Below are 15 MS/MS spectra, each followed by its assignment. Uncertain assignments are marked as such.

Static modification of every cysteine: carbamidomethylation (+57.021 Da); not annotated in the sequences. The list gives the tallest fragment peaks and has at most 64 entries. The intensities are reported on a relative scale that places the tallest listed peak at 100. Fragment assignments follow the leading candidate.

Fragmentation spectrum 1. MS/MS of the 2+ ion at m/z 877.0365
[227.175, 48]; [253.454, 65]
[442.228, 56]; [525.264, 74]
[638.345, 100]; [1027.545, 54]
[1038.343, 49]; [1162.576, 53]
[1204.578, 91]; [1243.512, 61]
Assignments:
- b2, 227.175
What it could be:
* LIKEIINAVTIPVMAK (confidence 0.60)

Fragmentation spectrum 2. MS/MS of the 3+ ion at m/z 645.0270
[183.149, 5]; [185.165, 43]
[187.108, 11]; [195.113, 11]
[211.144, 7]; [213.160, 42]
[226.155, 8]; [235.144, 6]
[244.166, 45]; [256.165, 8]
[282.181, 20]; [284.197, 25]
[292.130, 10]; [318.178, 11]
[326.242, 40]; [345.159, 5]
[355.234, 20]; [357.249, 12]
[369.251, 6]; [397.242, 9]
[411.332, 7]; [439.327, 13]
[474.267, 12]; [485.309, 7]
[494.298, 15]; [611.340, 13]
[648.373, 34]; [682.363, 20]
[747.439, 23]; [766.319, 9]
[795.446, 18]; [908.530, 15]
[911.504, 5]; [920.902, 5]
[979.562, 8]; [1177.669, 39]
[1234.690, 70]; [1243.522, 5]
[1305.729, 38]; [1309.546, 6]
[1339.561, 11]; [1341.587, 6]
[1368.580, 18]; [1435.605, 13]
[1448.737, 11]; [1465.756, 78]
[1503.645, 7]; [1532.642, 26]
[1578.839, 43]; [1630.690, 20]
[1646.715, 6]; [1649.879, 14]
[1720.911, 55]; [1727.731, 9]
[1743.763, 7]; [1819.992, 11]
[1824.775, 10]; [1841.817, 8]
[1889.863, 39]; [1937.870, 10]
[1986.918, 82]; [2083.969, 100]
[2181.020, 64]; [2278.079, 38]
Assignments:
- y4, 318.178
- y6, 474.267
- y8, 682.363
- y9, 795.446
- y10, 908.530
- y11, 979.562
- y13, 1177.669
- y14, 1234.690
- y15, 1305.729
- y16, 1465.756
- y17, 1578.839
- y18, 1649.879
- y19, 1720.911
- y20, 1819.992
- b2, 213.160
- b3, 284.197
- b4, 355.234
- y2-NH3, 187.108
- y16-NH3, 1448.737
- a2, 185.165
- int(AAI), 256.165
- int(AIC), 345.159
- int(ALLA), 369.251
What it could be:
* IVAAICAGPTALLAHGVGGGK (confidence 0.99)
PTMs: only the fixed ones
Share of listed intensity explained: 43%
Cleavages seen: 14 of 20

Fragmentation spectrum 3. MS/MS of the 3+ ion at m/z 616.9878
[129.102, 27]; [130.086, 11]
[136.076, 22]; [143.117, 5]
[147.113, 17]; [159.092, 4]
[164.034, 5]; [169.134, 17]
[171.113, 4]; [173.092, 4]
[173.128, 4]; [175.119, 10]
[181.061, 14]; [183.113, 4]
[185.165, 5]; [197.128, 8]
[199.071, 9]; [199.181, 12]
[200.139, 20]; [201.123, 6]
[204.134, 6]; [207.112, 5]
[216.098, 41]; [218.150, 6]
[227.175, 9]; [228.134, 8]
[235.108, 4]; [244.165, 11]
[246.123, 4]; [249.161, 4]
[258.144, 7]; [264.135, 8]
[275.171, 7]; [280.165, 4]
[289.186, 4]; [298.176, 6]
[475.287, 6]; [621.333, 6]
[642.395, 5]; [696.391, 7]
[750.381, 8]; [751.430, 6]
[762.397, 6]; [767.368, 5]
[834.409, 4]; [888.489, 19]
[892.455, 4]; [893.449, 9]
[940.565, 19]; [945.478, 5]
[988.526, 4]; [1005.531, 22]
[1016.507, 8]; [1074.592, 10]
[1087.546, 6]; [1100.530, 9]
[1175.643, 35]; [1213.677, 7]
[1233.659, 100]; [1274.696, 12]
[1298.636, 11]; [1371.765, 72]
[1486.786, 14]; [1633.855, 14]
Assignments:
- y1, 147.113
- y2, 275.171
- y4, 475.287
- y6, 751.430
- y7, 888.489
- y9, 1074.592
- y10, 1175.643
- y11, 1274.696
- y12, 1371.765
- y13, 1486.786
- y14, 1633.855
- b2, 216.098
- y1-H2O, 129.102
- y1-NH3, 130.086
- y2-NH3, 258.144
- b2-NH3, 199.071
- int(PVT-H2O), 280.165
- int(PVT), 298.176
- int(PVTSVH), 621.333
- imm Y, 136.076
What it could be:
* SQFDPVTSVHIYSIQK (confidence 0.99)
PTMs: none
Share of listed intensity explained: 44%
Cleavages seen: 11 of 15

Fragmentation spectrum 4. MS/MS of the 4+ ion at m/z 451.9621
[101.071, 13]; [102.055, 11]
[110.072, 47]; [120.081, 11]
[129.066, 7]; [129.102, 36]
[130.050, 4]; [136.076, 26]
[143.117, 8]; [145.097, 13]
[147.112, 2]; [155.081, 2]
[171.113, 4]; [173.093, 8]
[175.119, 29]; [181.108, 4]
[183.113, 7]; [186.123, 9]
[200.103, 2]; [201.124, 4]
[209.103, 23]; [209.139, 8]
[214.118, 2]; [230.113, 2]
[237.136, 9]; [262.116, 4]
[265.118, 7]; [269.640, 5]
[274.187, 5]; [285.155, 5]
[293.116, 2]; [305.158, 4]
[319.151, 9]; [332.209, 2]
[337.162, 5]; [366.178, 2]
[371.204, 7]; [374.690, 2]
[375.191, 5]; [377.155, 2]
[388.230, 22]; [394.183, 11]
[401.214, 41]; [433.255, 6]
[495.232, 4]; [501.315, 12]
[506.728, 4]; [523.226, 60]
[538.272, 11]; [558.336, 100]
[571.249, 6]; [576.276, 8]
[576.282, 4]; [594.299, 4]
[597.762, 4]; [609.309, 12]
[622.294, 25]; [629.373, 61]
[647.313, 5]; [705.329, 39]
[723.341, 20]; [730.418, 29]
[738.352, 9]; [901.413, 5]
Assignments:
- y1, 175.119
- y3, 401.214
- y4, 538.272
- y4++, 269.640
- y5, 609.309
- y5++, 305.158
- y6, 738.352
- y7, 901.413
- b2, 129.066
- b6, 576.276
- b7, 647.313
- y8-H2O++, 506.728
- y9-NH3++, 571.249
- a2, 101.071
- imm E, 102.055
- imm H, 110.072
- imm F, 120.081
- imm Y, 136.076
What it could be:
* AGGKFDAQEYEAHPER (confidence 0.99)
PTMs: none
Share of listed intensity explained: 29%
Cleavages seen: 9 of 15

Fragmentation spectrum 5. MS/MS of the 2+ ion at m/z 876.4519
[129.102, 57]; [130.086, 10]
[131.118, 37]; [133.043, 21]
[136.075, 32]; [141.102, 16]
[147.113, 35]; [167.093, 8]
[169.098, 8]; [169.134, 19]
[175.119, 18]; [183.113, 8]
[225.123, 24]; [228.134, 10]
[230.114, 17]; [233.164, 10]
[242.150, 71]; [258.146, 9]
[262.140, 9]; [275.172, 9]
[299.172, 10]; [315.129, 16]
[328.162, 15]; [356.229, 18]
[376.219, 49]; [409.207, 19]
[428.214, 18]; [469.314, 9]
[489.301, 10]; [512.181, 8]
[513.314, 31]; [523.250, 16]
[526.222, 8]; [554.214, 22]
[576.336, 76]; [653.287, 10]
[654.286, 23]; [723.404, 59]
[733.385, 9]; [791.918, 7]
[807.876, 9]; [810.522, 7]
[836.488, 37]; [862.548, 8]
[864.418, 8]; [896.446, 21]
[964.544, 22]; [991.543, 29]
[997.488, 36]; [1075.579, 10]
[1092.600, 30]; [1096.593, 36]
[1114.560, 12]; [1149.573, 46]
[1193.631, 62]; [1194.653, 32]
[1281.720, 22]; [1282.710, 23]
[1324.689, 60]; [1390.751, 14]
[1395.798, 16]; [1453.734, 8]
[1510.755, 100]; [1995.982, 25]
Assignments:
- y1, 147.113
- y2, 275.172
- y3, 376.219
- y4, 489.301
- y5, 576.336
- y6, 723.404
- y7, 836.488
- y8, 964.544
- y9, 1092.600
- y11, 1324.689
- y12, 1453.734
- y13, 1510.755
- b2, 242.150
- b3, 299.172
- b4, 428.214
- y1-H2O, 129.102
- y1-NH3, 130.086
- y2-NH3, 258.146
- y9-NH3, 1075.579
- b2-NH3, 225.123
- int(TQ), 230.114
- int(QGE), 315.129
What it could be:
* IQGEMTQQLFSITQK (confidence 0.99)
PTMs: none
Share of listed intensity explained: 48%
Cleavages seen: 12 of 14

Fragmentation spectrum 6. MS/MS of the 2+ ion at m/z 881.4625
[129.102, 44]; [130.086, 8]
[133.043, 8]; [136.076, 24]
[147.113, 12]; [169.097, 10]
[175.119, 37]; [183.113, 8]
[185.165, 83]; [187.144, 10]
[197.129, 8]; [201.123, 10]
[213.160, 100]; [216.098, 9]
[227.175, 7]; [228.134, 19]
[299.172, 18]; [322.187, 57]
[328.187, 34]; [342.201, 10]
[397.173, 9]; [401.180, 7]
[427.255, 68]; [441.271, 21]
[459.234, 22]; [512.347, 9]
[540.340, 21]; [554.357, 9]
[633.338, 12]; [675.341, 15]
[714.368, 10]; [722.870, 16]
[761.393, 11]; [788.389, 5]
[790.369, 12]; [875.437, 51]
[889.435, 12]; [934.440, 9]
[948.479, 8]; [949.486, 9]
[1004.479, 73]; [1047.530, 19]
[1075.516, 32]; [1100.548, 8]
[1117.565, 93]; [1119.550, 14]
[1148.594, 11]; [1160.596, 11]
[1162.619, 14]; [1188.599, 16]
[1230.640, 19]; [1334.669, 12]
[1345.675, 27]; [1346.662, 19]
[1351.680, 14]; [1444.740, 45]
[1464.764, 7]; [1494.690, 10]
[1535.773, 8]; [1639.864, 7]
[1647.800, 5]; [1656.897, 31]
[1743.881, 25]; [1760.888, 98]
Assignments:
- y1, 147.113
- y8, 934.440
- y9, 1047.530
- y10, 1160.596
- y12, 1334.669
- b2, 213.160
- y1-H2O, 129.102
- y1-NH3, 130.086
- y13-H2O++, 722.870
- a2, 185.165
- int(LDV), 328.187
- int(LLD), 342.201
- int(LLDV), 441.271
What it could be:
* VLSQSSLLDVIESDEK (confidence 0.90)
PTMs: none
Share of listed intensity explained: 26%
Cleavages seen: 6 of 15

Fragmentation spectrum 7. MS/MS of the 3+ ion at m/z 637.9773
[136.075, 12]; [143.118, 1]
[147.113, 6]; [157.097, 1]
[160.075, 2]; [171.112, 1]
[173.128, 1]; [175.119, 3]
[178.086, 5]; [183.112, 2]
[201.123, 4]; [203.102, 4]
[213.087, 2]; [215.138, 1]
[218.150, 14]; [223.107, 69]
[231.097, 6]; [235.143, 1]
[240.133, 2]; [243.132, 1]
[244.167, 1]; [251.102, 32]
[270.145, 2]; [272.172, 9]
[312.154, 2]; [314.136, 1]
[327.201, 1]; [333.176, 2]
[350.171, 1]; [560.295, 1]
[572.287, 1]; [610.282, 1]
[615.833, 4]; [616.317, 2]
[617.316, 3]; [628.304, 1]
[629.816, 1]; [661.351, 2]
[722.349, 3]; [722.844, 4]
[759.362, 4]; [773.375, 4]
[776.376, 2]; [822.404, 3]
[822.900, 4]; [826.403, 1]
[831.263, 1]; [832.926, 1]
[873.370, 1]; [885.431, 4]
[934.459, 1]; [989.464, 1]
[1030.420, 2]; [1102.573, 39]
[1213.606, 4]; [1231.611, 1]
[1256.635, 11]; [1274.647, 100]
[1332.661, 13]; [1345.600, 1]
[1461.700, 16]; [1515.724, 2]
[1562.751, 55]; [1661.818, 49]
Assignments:
- y1, 147.113
- y2, 218.150
- y3, 333.176
- y6, 661.351
- y7, 776.376
- y10, 1102.573
- y11, 1231.611
- y12, 1332.661
- y13, 1461.700
- y14, 1562.751
- y15, 1661.818
- b2, 251.102
- b3, 350.171
- y2-NH3, 201.123
- y11-H2O, 1213.606
- y13-H2O++, 722.349
- y13-NH3++, 722.844
- y15-H2O++, 822.404
- y15-NH3++, 822.900
- a2, 223.107
- int(TE-CO), 203.102
- int(TE-H2O), 213.087
- int(TE), 231.097
- int(PTK), 327.201
- imm Y, 136.075
What it could be:
* SYVTETEPTKDQSLDAK (confidence 0.99)
PTMs: none
Share of listed intensity explained: 65%
Cleavages seen: 11 of 16

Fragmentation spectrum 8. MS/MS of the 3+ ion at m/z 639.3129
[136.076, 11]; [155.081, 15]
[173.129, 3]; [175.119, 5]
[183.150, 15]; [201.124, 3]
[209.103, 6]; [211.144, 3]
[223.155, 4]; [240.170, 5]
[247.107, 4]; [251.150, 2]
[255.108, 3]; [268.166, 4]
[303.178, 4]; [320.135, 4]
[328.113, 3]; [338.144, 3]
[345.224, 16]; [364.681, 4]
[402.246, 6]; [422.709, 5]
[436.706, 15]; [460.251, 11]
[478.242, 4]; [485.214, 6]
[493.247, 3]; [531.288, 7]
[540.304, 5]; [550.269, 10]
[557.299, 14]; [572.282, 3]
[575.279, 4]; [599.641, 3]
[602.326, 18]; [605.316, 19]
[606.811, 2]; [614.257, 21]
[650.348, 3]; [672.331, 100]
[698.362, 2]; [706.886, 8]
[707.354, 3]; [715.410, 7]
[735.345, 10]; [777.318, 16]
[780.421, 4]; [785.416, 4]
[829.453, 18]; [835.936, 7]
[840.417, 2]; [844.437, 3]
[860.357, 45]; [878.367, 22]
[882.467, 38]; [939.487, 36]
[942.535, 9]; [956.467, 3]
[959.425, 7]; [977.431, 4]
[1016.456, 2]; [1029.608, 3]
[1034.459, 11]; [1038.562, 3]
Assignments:
- y1, 175.119
- y3, 345.224
- y4, 460.251
- y5, 575.279
- y6, 672.331
- y7, 785.416
- y8, 882.467
- y9, 939.487
- y10, 1038.562
- b2, 209.103
- b3, 338.144
- b4, 485.214
- b5, 614.257
- b6, 777.318
- b7, 878.367
- b8, 977.431
- b9, 1034.459
- y13-H2O++, 707.354
- b3-H2O, 320.135
- b7-H2O, 860.357
- b8-H2O, 959.425
- b9-H2O, 1016.456
- int(GP), 155.081
- int(TV-CO), 173.129
- int(PI-CO), 183.150
- int(TV), 201.124
- int(PI), 211.144
- int(GPI), 268.166
- int(PDD), 328.113
- imm Y, 136.076
What it could be:
* HAEFEYTVGPIPDDLGR (confidence 0.99)
PTMs: none
Share of listed intensity explained: 66%
Cleavages seen: 14 of 16

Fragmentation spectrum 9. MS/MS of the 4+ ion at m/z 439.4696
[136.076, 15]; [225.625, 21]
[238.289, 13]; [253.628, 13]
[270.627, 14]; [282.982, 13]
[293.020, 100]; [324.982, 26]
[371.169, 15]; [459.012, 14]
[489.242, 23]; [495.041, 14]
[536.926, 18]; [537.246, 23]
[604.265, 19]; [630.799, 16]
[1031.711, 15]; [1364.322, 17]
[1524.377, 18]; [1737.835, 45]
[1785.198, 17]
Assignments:
- y4, 489.242
- y5, 604.265
- y6++, 371.169
- y10++, 630.799
- imm Y, 136.076
What it could be:
* KQTHYDKLHDENAR (confidence 0.90)
PTMs: none
Share of listed intensity explained: 19%
Cleavages seen: 4 of 13

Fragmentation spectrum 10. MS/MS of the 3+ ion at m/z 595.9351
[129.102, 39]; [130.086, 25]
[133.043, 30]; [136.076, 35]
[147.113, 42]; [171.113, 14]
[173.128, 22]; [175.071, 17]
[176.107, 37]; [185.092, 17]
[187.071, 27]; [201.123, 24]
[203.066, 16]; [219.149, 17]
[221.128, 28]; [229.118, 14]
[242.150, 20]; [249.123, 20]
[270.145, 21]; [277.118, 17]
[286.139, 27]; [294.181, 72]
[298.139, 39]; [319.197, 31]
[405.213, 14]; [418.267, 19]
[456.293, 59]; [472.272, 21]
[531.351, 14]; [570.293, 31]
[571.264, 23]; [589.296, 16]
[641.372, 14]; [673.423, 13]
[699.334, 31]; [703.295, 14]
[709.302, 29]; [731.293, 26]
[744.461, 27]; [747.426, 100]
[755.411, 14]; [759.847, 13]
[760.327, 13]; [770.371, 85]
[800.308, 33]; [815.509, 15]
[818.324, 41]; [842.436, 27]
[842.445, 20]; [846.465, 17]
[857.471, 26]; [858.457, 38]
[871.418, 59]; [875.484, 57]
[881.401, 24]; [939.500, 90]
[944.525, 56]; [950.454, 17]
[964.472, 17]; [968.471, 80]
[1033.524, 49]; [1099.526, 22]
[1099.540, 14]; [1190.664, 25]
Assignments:
- y1, 147.113
- y2, 294.181
- y4, 570.293
- y5, 699.334
- y6, 770.371
- y7, 871.418
- y8, 968.471
- b2, 249.123
- b5, 571.264
- b6, 731.293
- b7, 818.324
- y1-H2O, 129.102
- y1-NH3, 130.086
- y3-H2O, 405.213
- y8-H2O, 950.454
- b7-H2O, 800.308
- a2, 221.128
- a6, 703.295
- int(PTA), 270.145
- int(SPT), 286.139
- imm C(cam), 133.043
What it could be:
* FTNHACSPTAEFEFK (confidence 0.99)
PTMs: only the fixed ones
Share of listed intensity explained: 39%
Cleavages seen: 10 of 14

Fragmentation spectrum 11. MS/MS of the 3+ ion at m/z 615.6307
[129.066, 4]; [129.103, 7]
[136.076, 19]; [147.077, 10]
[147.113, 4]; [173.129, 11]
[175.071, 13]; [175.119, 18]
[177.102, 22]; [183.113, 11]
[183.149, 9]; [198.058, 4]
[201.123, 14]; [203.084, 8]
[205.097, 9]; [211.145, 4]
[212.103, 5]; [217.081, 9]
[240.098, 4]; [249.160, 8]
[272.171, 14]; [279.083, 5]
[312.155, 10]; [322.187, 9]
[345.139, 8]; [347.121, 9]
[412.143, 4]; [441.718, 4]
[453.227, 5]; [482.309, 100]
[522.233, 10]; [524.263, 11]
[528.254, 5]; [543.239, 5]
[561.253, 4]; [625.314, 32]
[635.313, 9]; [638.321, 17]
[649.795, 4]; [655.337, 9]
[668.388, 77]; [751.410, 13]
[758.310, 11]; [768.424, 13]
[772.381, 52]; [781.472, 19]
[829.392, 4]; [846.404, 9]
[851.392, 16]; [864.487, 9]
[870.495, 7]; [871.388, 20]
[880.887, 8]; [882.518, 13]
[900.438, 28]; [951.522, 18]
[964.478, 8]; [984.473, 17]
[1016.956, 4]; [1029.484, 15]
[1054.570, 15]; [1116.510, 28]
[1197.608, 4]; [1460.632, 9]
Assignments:
- y1, 175.119
- y4, 528.254
- y6, 758.310
- y7, 871.388
- y8, 984.473
- b2, 205.097
- a2, 177.102
What it could be:
* GFDQTVNVILDDSHER (confidence 0.90)
PTMs: none
Share of listed intensity explained: 12%
Cleavages seen: 6 of 15

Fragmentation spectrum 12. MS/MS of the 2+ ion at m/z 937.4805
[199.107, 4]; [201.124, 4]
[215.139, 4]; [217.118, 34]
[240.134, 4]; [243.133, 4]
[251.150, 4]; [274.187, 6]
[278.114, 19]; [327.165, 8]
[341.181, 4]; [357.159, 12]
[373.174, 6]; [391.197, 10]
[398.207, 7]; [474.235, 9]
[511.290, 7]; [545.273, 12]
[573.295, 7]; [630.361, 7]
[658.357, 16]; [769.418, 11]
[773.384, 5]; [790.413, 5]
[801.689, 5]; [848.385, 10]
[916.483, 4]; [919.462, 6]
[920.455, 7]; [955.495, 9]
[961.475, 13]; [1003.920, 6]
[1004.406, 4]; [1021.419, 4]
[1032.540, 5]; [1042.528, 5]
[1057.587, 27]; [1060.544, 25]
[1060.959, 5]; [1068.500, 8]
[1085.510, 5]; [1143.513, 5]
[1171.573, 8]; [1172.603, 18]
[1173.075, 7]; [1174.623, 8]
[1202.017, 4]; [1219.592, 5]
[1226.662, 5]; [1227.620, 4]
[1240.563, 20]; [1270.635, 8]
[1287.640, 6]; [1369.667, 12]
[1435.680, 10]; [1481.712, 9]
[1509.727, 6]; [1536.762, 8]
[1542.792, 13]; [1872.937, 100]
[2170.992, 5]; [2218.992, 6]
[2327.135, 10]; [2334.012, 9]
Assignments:
- y2, 274.187
- y7, 769.418
- y8, 955.495
- y10, 1171.573
- y11, 1270.635
- b8, 790.413
- b9, 919.462
- b8-NH3, 773.384
What it could be:
* SNGFVVVSEWPTPAEVR (confidence 0.90)
PTMs: none
Share of listed intensity explained: 9%
Cleavages seen: 6 of 16

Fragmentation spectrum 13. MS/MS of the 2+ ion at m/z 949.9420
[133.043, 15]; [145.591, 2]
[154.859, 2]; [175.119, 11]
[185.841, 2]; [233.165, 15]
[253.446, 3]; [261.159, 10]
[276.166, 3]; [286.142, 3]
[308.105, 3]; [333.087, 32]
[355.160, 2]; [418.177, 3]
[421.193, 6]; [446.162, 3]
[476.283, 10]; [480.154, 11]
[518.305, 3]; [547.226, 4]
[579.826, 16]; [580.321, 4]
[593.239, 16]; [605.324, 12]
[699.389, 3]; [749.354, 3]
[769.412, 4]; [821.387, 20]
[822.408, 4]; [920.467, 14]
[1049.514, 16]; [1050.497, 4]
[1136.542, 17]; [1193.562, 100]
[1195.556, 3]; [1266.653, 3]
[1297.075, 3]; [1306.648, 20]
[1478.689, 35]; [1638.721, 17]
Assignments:
- y1, 175.119
- y2, 276.166
- y4, 476.283
- y5, 605.324
- y8, 920.467
- y9, 1049.514
- y10, 1136.542
- y11, 1193.562
- y12, 1306.648
- y14, 1478.689
- y15, 1638.721
- b2, 261.159
- b3, 421.193
- b5, 593.239
- a2, 233.165
- int(FC), 308.105
- int(CGD), 333.087
- int(FCGD), 480.154
- imm C(cam), 133.043
What it could be:
* IFCGDLGSEVTDESLTR (confidence 0.99)
PTMs: only the fixed ones
Share of listed intensity explained: 79%
Cleavages seen: 11 of 16

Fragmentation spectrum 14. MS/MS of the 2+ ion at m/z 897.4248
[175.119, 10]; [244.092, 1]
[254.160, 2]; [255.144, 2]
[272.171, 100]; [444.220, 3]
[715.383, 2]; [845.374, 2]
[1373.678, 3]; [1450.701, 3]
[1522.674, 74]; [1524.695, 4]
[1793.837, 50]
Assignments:
- y1, 175.119
- y2, 272.171
- b15, 1522.674
- y2-H2O, 254.160
- y2-NH3, 255.144
- p, 1793.837
What it could be:
* SFTTGSSSSLGYYSPPR (confidence 0.45)

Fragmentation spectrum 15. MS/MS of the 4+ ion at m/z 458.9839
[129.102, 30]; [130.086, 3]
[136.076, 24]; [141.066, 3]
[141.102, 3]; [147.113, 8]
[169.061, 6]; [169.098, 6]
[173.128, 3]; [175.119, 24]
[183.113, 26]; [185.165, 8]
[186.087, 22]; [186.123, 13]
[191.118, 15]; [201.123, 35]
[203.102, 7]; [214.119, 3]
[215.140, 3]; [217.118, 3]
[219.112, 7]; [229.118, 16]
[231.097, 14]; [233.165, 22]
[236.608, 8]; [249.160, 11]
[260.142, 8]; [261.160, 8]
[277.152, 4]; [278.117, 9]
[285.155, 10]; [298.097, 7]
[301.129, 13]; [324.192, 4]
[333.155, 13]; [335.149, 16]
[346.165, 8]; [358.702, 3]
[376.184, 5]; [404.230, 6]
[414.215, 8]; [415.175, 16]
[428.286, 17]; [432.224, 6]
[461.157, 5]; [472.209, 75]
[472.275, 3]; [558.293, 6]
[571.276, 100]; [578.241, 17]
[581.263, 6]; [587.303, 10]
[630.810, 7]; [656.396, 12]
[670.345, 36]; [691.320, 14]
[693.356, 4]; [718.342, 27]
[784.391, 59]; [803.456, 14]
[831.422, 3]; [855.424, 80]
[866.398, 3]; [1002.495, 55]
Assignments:
- y1, 175.119
- y2, 335.149
- y3, 472.209
- y3++, 236.608
- y4, 571.276
- y5, 670.345
- y6, 784.391
- y7, 855.424
- y8, 1002.495
- y9++, 558.293
- b2, 260.142
- b6, 718.342
- b7, 831.422
- int(AN), 186.087
- int(NV-CO), 186.123
- int(FA-CO), 191.118
- int(LD-CO), 201.123
- int(TE-CO), 203.102
- int(NV), 214.119
- int(FA), 219.112
- int(LD), 229.118
- int(TE), 231.097
- int(LF-CO), 233.165
- int(LF), 261.160
- int(ANV), 285.155
- int(HC), 298.097
- int(FAN), 333.155
- int(DLF), 376.184
- int(FANV), 432.224
- int(KTEL), 472.275
What it could be:
* MKTELDLFANVVHCR (confidence 0.99)
PTMs: only the fixed ones
Share of listed intensity explained: 69%
Cleavages seen: 10 of 14

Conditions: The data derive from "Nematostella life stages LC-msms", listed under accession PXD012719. In terms of species, the sample is from Nematostella vectensis. Cleaved with trypsin. Instrument = Q Exactive. Fragments with a clear isotope pattern were recalculated as singly charged ions.